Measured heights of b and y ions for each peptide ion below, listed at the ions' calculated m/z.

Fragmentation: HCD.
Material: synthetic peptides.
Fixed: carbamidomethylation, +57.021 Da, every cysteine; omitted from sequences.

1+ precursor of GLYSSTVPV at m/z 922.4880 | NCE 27
171.113	2 b2,
215.139	63 y2,
314.207	18 y3,
334.176	22 b3,
421.208	48 b4,
508.240	11 b5,
609.288	64 b6,
708.356	100 b7,
805.409	3 b8

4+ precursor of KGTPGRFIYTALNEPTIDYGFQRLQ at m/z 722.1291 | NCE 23
147.076	63 y1,
260.160	12 y2,
374.709	21 y6(2+),
416.262	10 y3,
456.240	5 y7(2+),
544.320	10 y4,
582.977	10 b16(3+),
596.827	8 b11(2+),
669.346	18 y11(2+),
710.391	14 b13(2+),
748.410	100 y6,
774.912	81 b14(2+),
823.438	20 b15(2+),
873.962	44 b16(2+),
876.119	23 b23(3+),
911.473	9 y7,
913.813	24 b24(3+),
930.504	12 b17(2+),
988.018	39 b18(2+),
1026.500	18 y8

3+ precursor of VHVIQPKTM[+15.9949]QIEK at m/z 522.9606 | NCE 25
147.113	5 y1,
237.135	49 b2,
276.155	3 y2,
336.203	14 b3,
383.194	1 y6(2+),
401.750	1 b7(2+),
449.287	3 b4,
452.274	1 b8(2+),
495.768	9 y8(2+),
517.298	12 y4,
525.792	1 b9(2+),
559.797	4 y9(2+),
577.346	7 b5,
589.821	2 b10(2+),
616.339	22 y10(2+),
646.363	2 b11(2+),
664.333	1 y5,
665.874	100 y11(2+),
710.884	3 b12(2+),
734.403	7 y12(2+),
765.381	6 y6,
990.529	9 y8,
1118.587	1 y9

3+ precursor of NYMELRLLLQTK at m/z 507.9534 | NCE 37
147.113	100 y1,
248.160	96 y2,
278.114	16 b2,
376.219	22 y3,
489.303	36 y4,
492.832	76 y8(2+),
557.353	77 y9(2+),
622.873	91 y10(2+)

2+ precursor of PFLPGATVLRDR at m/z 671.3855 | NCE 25
175.119	93 y1,
245.128	80 b2,
358.213	53 b3,
455.265	3 b4,
492.783	100 y9(2+),
512.287	4 b5,
549.325	47 y10(2+),
584.330	4 b11(2+),
622.859	13 y11(2+),
658.399	3 y5,
759.447	4 y6,
887.506	5 y8,
984.559	65 y9,
1052.625	6 b10,
1097.643	4 y10,
1167.652	79 b11